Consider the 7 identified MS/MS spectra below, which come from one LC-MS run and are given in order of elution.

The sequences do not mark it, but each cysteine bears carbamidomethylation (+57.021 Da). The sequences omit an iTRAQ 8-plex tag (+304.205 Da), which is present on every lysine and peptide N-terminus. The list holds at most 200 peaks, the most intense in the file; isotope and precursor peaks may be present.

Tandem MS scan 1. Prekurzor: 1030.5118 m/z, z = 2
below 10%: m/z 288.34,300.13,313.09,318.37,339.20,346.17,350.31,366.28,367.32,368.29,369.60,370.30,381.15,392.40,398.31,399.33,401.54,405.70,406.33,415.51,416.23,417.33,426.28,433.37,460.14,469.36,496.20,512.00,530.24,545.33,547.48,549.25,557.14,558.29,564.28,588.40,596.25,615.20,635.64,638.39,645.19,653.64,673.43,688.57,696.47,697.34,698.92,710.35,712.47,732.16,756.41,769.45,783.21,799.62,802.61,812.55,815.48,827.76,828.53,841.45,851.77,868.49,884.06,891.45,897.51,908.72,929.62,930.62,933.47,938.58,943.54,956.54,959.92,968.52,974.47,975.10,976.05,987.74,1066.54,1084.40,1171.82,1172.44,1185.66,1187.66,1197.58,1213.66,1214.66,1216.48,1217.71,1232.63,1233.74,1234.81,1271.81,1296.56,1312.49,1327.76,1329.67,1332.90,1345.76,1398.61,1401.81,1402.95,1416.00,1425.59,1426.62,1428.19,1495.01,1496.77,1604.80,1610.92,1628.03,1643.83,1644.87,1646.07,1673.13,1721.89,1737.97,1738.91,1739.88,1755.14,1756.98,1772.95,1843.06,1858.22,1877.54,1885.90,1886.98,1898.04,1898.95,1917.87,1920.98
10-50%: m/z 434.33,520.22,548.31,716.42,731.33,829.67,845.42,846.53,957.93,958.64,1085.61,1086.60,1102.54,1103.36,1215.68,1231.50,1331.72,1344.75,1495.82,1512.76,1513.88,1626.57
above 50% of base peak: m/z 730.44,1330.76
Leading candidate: ENPALEQEN[Deamidated]GQEQLR 95%
Mods: deamidation on N9
Theoretical neutral mass: 2059.0125 Da
Matched intensity: 60%
Backbone bonds with an ion: 12 of 14
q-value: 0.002
Source protein: GPRIN family member 3 (Gprin3, A0ABK0LZG4)
Order not shown by the fragments: P3-A4, Q13-L14
Annotation: y3 416.23, y4 545.33, y5 673.43, y6 730.44, y7 845.42, y9 1102.54, y10 1231.50, y11 1344.75, y13 1512.76, b1 434.33, b2 548.31, b4 716.42, b5 829.67, b6 958.64, b7 1086.60, b8 1215.68, b9 1330.76, b14 1885.90, y3-NH3 399.33, y6-H2O 712.47, y9-NH3 1085.61, y10-H2O 1213.66, y13-NH3 1495.82, b2-H2O 530.24, b5-NH3 812.55, a1 406.33, a2 520.22, a6 930.62, a8 1187.66, y3 13C 417.33, b2 13C 549.25, y6 13C 731.33, y7 13C 846.53, y9 13C 1103.36, y10 13C 1232.63, b9 13C 1331.72, y11 13C 1345.76, y13-NH3 13C 1496.77

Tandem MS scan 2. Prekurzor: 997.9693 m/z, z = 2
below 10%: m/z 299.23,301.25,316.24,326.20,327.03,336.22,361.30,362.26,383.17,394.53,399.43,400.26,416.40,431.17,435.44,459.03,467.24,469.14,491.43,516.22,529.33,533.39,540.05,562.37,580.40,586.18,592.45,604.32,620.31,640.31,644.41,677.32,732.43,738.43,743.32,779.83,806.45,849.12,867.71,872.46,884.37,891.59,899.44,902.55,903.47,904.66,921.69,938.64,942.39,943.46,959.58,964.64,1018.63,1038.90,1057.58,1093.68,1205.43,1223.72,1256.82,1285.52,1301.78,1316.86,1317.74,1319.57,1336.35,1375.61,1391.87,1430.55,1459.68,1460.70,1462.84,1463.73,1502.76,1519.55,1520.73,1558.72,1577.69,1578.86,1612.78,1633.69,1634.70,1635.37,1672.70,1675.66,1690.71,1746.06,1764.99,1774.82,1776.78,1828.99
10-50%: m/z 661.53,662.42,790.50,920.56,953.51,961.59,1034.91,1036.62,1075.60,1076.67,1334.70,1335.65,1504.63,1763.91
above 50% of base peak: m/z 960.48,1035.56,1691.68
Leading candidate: GGGGSGQDN[Deamidated]GLEGLGSDGR 99%
Mods: deamidation on N9
Theoretical neutral mass: 1993.9244 Da
Matched intensity: 57%
Backbone bonds with an ion: 10 of 18
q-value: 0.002
Order not shown by the fragments: G1-G4, Q7-D8, G10-L11, G15-D17, G18-R19
Annotation: y5 491.43, y7 661.53, y8 790.50, y10 960.48, y11 1075.60, y14 1375.61, b4 533.39, b5 620.31, b6 677.32, b8 920.56, b9 1035.56, b12 1334.70, b13 1391.87, b14 1504.63, b17 1763.91, y7-NH3 644.41, y11-H2O 1057.58, y17-H2O 1558.72, b8-H2O 902.55, b9-NH3 1018.63, a5 592.45, b8 13C 921.69, y10 13C 961.59, b9 13C 1036.62, y11 13C 1076.67, b12 13C 1335.65, b17 13C 1764.99

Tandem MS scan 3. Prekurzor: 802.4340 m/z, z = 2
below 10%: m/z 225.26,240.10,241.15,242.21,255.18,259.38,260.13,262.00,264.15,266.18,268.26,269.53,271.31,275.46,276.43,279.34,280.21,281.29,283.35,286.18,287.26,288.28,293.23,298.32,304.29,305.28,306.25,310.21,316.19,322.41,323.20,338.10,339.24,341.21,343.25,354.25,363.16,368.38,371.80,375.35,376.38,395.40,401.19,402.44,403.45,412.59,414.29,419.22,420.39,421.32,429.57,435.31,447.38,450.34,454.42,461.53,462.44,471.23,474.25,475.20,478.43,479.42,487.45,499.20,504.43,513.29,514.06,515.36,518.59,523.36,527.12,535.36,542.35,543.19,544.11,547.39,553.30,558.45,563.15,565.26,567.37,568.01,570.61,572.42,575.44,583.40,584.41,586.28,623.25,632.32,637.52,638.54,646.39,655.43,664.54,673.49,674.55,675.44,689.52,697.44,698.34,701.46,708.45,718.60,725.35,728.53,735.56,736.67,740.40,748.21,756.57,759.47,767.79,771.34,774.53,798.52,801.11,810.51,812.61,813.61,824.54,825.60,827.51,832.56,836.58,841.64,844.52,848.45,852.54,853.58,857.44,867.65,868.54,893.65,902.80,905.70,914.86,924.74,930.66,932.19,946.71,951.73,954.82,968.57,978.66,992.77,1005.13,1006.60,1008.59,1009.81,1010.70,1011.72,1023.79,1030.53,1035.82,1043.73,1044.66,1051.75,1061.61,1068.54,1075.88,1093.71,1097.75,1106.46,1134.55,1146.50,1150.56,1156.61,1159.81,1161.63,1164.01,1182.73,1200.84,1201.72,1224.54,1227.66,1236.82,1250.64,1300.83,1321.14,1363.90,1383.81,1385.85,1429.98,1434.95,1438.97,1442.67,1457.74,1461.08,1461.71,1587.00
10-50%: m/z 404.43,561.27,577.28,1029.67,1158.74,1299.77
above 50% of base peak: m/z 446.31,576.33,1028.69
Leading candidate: VGDPQELN[Deamidated]GITR 99%
Mods: deamidation on N8
Theoretical neutral mass: 1602.8520 Da
Matched intensity: 57%
Backbone bonds with an ion: 8 of 11
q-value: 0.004
Source protein: Fatty acid synthase (Fasn, P12785)
Order not shown by the fragments: Q5-E6, G9-I10, T11-R12
Annotation: y2 276.43, y4 446.31, y5 561.27, y6 674.55, y9 1028.69, y11 1200.84, b1 404.43, b2 461.53, b3 576.33, b4 673.49, b6 930.66, b8 1158.74, y2-NH3 259.38, y9-H2O 1010.70, y11-H2O 1182.73, b3-H2O 558.45, y4 13C 447.38, b2 13C 462.44, b3 13C 577.28, y6 13C 675.44, y9 13C 1029.67, b8 13C 1159.81, y11 13C 1201.72

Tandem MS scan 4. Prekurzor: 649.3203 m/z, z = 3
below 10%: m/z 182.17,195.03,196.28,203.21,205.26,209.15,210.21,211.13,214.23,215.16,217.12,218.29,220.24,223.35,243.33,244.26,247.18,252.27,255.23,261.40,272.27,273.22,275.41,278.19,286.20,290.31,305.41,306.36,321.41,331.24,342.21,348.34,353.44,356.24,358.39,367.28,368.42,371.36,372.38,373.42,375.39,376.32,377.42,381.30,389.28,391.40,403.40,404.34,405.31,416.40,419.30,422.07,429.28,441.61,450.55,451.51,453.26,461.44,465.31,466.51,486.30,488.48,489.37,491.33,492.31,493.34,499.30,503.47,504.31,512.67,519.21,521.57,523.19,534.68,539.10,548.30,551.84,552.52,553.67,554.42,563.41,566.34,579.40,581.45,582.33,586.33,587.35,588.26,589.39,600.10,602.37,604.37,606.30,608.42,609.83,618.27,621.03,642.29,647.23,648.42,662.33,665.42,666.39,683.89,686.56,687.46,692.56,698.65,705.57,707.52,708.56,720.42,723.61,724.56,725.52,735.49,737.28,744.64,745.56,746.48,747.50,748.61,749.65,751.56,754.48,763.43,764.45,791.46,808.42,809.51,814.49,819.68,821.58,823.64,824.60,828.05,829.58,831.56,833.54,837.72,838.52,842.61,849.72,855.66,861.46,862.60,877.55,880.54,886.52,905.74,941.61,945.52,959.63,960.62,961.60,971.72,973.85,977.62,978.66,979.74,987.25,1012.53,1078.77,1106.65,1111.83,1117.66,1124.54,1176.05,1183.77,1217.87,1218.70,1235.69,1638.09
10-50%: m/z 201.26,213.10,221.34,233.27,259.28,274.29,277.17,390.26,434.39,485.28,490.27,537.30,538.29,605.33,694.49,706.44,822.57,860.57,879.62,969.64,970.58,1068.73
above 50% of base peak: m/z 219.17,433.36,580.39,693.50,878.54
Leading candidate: QFIEM[Oxidation]VN[Deamidated]GTDSEVR 98%
Mods: oxidation on M5 and deamidation on N7
Theoretical neutral mass: 1944.9406 Da
Matched intensity: 49%
Backbone bonds with an ion: 12 of 13
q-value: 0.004
Order not shown by the fragments: V13-R14
Annotation: y2 274.29, y3 403.40, y4 490.27, y5 605.33, y6 706.44, y7 763.43, y8 878.54, y9 977.62, y9^2 489.37, y12^2 683.89, b1 433.36, b2 580.39, b3 693.50, b4 822.57, b5 969.64, b5^2 485.28, b6 1068.73, y5-H2O 587.35, a2 552.52, a3 665.42, b1 13C 434.39, y4 13C 491.33, b2 13C 581.45, y5 13C 606.30, b3 13C 694.49, y6 13C 707.52, y7 13C 764.45, b4 13C 823.64, y8 13C 879.62, b5 13C 970.58, y9 13C 978.66

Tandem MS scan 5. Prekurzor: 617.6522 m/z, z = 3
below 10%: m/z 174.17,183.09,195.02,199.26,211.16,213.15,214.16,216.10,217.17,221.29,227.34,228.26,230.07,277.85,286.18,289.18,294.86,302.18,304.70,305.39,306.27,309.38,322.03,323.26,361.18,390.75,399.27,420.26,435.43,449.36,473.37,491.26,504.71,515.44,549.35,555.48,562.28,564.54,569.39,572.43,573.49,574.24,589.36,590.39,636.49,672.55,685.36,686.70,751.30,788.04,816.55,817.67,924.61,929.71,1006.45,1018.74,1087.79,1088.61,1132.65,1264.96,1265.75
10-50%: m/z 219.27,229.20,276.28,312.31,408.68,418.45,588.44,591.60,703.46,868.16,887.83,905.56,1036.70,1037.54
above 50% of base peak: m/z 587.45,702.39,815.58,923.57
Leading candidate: LW[Dioxidation]DDGIIDPVDTR 90%
Mods: dioxidation on W2
Theoretical neutral mass: 1849.9365 Da
Matched intensity: 48%
Backbone bonds with an ion: 7 of 12
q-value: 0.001
Source protein: Methylcrotonoyl-CoA carboxylase beta chain, mitochondrial (Mccc2, Q5XIT9)
Order not shown by the fragments: D3-G5, P9-D11, T12-R13
Annotation: y2 276.28, y5 587.45, y6 702.39, y7 815.58, y7^2 408.68, b1 418.45, b2 636.49, b5 923.57, b6 1036.70, y4-NH3 473.37, b5-H2O 905.56, b9-H2O^2 672.55, y7 13C 816.55, b5 13C 924.61

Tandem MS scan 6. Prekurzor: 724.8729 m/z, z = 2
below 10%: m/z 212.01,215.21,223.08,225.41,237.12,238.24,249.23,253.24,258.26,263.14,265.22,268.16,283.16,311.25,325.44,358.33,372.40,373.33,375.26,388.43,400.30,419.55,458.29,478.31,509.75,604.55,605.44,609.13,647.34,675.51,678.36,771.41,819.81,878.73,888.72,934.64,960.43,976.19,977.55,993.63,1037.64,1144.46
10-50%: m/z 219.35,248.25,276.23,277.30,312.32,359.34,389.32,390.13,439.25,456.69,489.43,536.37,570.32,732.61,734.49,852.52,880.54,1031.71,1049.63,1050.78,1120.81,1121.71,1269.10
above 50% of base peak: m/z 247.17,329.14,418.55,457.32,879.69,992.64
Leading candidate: IADQFLGAM[Oxidation]Y 99%
Mods: oxidation on M9
Theoretical neutral mass: 1447.7324 Da
Matched intensity: 58%
Backbone bonds with an ion: 8 of 9
Source protein: Lysine-specific histone demethylase (Kdm1a, A0ABK0LI04)
Order not shown by the fragments: M9-Y10
Annotation: y2 329.14, y3 400.30, y4 457.32, y5 570.32, y8 960.43, b1 418.55, b2 489.43, b3 604.55, b4 732.61, b5 879.69, b6 992.64, b7 1049.63, b8 1120.81, y2-H2O 311.25, y4-H2O 439.25, y9 or b7-H2O 1031.71, b1 13C 419.55, y4 13C 458.29, b5 13C 880.54, b6 13C 993.63, b7 13C 1050.78, b8 13C 1121.71

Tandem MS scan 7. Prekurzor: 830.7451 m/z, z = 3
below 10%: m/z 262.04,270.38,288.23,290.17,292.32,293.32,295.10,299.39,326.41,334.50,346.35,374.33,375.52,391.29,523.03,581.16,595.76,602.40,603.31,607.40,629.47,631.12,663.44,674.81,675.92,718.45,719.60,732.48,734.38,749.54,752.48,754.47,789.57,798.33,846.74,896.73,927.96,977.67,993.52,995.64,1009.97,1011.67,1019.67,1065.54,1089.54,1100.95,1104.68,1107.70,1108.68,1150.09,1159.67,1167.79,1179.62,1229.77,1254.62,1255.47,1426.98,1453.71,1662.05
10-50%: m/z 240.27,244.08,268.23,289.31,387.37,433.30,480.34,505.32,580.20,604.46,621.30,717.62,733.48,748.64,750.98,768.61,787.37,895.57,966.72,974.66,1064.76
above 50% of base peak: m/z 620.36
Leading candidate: GDSALFAVNGFNM[Oxidation]LIN[Deamidated]GGSER 98%
Mods: oxidation on M13 and deamidation on N16
Theoretical neutral mass: 2489.2163 Da
Matched intensity: 41%
Backbone bonds with an ion: 11 of 20
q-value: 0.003
Source protein: Microtubule-associated protein 1B (Map1b, P15205)
Order not shown by the fragments: G1-L5, V8-N9, M13-L14, S19-R21
Annotation: y3 391.29, y5 505.32, y6 620.36, y7 733.48, y9 993.52, y10 1107.70, y11 1254.62, y15^2 798.33, b5 748.64, b6 895.57, b7 966.72, b9 1179.62, y3-NH3 374.33, y6-H2O 602.40, y10-H2O 1089.54, y15-H2O^2 789.57, a4 607.40, y6 13C 621.30, y7 13C 734.38, b6 13C 896.73

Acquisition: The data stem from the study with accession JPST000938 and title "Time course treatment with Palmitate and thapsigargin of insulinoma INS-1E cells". This one is from Rattus rattus. Experimental condition: material: INS-1E insulinoma cells; strain: INS-1E. For digestion, trypsin was used. Fragment spectra were generated by CID and measured on LTQ Orbitrap Velos. Fragment masses are of low resolution, good to about 0.5 m/z.